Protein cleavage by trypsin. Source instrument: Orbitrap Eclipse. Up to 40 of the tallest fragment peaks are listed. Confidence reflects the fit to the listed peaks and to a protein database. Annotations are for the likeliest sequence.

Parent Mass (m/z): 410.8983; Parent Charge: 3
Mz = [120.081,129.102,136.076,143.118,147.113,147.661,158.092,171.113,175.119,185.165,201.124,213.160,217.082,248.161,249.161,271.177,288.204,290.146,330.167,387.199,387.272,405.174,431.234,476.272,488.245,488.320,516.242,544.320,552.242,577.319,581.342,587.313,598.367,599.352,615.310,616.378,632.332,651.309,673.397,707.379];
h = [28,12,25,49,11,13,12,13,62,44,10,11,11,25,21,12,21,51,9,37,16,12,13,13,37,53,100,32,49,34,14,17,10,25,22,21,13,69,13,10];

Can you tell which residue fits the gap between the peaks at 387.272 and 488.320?
Peak-to-peak difference 101.048; matches threonine (T), residue mass 101.048.

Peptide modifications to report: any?
The answer is no.

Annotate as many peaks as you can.
516.242 b4
175.119 y1
488.320 y4
387.199 b3
488.245 a4
599.352 y5-NH3
615.310 b5
616.378 y5
288.204 y2
587.313 a5
387.272 y3
158.092 y1-NH3
271.177 y2-NH3
598.367 y5-H2O

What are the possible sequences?
RTEEVQTVLR [very strong]

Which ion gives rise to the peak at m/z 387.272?
The ion at m/z 387.272 is y3, corresponding to the last 3 residues (VLR), charge 1+.

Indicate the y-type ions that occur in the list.
y1, y2, y3, y4 and y5.

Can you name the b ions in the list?
b3, b4 and b5.